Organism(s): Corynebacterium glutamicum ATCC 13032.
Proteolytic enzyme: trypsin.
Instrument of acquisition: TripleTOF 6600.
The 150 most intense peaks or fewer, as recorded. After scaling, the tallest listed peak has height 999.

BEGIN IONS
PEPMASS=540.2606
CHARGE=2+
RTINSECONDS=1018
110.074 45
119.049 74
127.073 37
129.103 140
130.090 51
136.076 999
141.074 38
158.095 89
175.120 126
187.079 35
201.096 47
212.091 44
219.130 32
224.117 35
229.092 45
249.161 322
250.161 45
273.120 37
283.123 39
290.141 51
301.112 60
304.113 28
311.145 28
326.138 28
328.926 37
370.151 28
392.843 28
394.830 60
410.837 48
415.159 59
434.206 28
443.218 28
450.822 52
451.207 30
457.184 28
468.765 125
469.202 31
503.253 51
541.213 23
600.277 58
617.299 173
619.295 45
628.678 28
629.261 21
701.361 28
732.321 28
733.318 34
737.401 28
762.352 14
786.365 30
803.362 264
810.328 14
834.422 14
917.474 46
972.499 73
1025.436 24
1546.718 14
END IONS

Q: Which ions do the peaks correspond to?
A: {"175.120": "y1", "290.141": "y2", "503.253": "y4", "617.299": "y5", "732.321": "y6", "803.362": "y7", "158.095": "y1-17", "273.120": "y2-17", "600.277": "y5-17", "249.161": "a2", "201.096": "internal NN-28", "229.092": "internal NN", "301.112": "internal ADN", "136.076": "imm(Y)"}

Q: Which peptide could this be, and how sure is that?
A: YLADNNVDR (prob. 99%)

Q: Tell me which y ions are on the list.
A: y1, y2, y4, y5, y6 and y7.

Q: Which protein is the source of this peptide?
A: Small ribosomal subunit protein uS15 (rpsO, Q8NP49), residues 69 to 77.

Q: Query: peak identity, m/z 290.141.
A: That peak, m/z 290.141, is y2: the last 2 residues (DR), charge 1+.

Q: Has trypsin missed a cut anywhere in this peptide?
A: It has none.